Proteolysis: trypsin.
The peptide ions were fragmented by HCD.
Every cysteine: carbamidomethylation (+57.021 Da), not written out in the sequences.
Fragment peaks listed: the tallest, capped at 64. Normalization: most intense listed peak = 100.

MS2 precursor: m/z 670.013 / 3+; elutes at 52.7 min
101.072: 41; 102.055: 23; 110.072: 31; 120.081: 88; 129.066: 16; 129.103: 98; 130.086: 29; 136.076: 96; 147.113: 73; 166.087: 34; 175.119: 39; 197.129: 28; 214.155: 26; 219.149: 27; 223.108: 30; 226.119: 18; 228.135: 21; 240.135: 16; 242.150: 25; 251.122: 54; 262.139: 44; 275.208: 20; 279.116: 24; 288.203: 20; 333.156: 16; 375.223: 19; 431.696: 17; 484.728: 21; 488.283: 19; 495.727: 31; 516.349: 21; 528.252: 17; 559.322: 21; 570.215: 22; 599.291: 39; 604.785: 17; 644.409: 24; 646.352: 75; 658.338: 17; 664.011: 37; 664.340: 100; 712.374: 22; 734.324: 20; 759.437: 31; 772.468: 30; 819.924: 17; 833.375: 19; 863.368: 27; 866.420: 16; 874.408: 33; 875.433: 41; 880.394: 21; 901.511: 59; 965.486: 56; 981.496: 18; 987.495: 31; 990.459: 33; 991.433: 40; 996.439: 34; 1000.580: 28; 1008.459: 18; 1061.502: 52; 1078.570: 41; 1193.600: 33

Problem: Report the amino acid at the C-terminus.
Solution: K, lysine.

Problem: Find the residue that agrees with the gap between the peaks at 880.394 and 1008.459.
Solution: They sit 128.065 apart, and that matches glutamine (Q) (residue mass 128.059).

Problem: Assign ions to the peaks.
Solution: y1 = 147.113; y2 = 275.208; y4 = 516.349; y5 = 644.409; y6 = 772.468; y7 = 901.511; y8 = 1000.580; b2 = 242.150; b7 = 880.394; b8 = 1008.459; y1-H2O = 129.103; y1-NH3 = 130.086; y14-NH3²⁺ = 875.433; b6-NH3 = 734.324; b7-NH3 = 863.368; b7-H2O²⁺ = 431.696; b8-NH3 = 991.433; b8-H2O²⁺ = 495.727; a1 = 101.072; a2 = 214.155; p-H2O³⁺ = 664.011; p-NH3³⁺ = 664.340; immonium E = 102.055; immonium H = 110.072

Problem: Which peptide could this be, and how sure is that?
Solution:
1. QLEHGWEQVEQQIQKK (confidence 99%)
Likely also present: MFADYLAHESR, 2+, precursor 670.31. Ions: y1 = 175.119; b2 = 279.116; y4 = 528.252; y5 = 599.291; y6 = 712.374; y8 = 990.459; y9 = 1061.502